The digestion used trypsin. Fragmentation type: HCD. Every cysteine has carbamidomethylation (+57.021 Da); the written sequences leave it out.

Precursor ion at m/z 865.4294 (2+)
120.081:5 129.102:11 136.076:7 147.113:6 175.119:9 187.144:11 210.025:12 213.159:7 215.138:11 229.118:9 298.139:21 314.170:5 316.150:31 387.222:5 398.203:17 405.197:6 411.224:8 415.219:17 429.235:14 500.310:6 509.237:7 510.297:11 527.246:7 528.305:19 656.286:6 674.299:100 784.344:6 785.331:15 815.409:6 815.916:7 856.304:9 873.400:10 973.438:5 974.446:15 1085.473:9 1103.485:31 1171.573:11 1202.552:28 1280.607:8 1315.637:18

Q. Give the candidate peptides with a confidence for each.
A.
1) VSEVLVETAQPGDKEE (confidence 99%)

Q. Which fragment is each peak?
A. 405.197: y3 | 674.299: y6 | 873.400: y8 | 974.446: y9 | 1103.485: y10 | 1202.552: y11 | 1315.637: y12 | 316.150: b3 | 415.219: b4 | 528.305: b5 | 656.286: y6-18 | 784.344: y7-18 | 785.331: y7-17 | 1085.473: y10-18 | 298.139: b3-18 | 510.297: b5-18 | 387.222: a4 | 500.310: a5 | 213.159: internal VL | 229.118: internal EV | 398.203: internal TAQP | 429.235: internal SEVL | 527.246: internal PGDKE

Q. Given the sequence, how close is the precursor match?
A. The calculated value is m/z 865.4282, and the resulting error is +1.4 ppm.

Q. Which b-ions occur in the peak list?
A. b3, b4 and b5.

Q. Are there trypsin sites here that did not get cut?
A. The peptide has 1, after K14.